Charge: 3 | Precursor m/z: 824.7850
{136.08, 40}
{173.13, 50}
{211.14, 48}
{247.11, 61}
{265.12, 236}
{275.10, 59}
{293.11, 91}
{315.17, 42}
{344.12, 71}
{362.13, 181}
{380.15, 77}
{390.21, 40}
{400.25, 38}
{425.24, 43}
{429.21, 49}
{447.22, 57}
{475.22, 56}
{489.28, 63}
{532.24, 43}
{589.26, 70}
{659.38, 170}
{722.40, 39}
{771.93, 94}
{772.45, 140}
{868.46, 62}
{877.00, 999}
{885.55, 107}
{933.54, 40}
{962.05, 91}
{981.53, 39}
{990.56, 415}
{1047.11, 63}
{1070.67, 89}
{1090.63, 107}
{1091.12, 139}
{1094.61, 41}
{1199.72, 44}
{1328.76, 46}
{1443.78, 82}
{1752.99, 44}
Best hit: EYSIGGIPIVDEEGKLIGIVTNR
Confidence: 99%
Modified residues: none; Elemental formula: C110H182N28O36; Calculated monoisotopic mass: 2471.3272 Da; Mass error: +2.4 ppm; Cleavages seen: 15 of 22; From protein: Inosine-5'-monophosphate dehydrogenase (guaB, F0RFY9); Residues: 119-141; Measured neutral mass: 2471.333 Da; Order taken from the database: E1-Y2, P8-I9, G14-K15, G18-I19, T21-R23
Identified fragments:
imm(Y): 136.08
IP internal: 211.14
a(2): 265.12
b(2)-18: 275.10
b(2): 293.11
EGK internal: 315.17
b(3)-18: 362.13
b(3): 380.15
y(3): 390.21
PIVD internal: 425.24
b(4)-18: 475.22
y(4): 489.28
b(5)-18: 532.24
b(6)-18: 589.26
y(6): 659.38
y(13)^2: 722.40
y(14)^2: 771.93
y(16)^2: 877.00
y(8): 885.55
y(17)^2: 933.54
y(18)^2: 962.05
y(19)^2: 990.56
y(20)^2: 1047.11
y(10): 1070.67
y(21)^2: 1090.63
y(11): 1199.72
y(12): 1328.76
y(13): 1443.78
y(16): 1752.99

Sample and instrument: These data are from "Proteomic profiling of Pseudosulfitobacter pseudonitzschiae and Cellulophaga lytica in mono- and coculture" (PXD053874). Species listed for the study: Cellulophaga lytica and Pseudosulfitobacter pseudonitzschiae. Experimental condition: material: cells from agar colonies; medium: RMAR agar (1.2% agar). The sample was digested using trypsin. Setup: Orbitrap Exploris 480, HCD.